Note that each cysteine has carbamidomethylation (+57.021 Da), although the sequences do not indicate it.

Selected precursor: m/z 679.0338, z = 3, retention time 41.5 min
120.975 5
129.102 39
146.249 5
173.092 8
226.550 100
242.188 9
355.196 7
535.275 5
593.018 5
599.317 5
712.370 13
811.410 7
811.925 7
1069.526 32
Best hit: TALKPTPEKPGEYSLTFR
ID confidence: 90%
Close rivals: none found
Theoretical neutral mass: 2034.0786 Da
Intensity explained: 31%
Bond coverage: 5 of 17
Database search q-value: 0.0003
Protein: Dolichyl-diphosphooligosaccharide--protein glycosyltransferase subunit WBP1 (FOMPIDRAFT_68212, S8ETT8)
Measured neutral mass: 2034.080 Da
Residues whose order the peaks leave open: T1-A2, L3-K4, P5-T6, P7-E8, P10-R18
Fragment ions: y9+ (1069.526) | y9++ (535.275) | y10++ (599.317) | y12++ (712.370) | y14++ (811.410) | b2+ (173.092) | int PEK (355.196)

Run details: Sample: Fomitopsis pinicola. Shotgun proteomics compared the brown-rot fungus Fomitopsis pinicola grown in solid-state culture on pine wood under normoxia (air) and anoxia (nitrogen). The aim was to characterise the molecular changes, including wood-degrading enzymes, induced by each atmosphere. Protease for the digest: trypsin. Instrument = Orbitrap Exploris 480.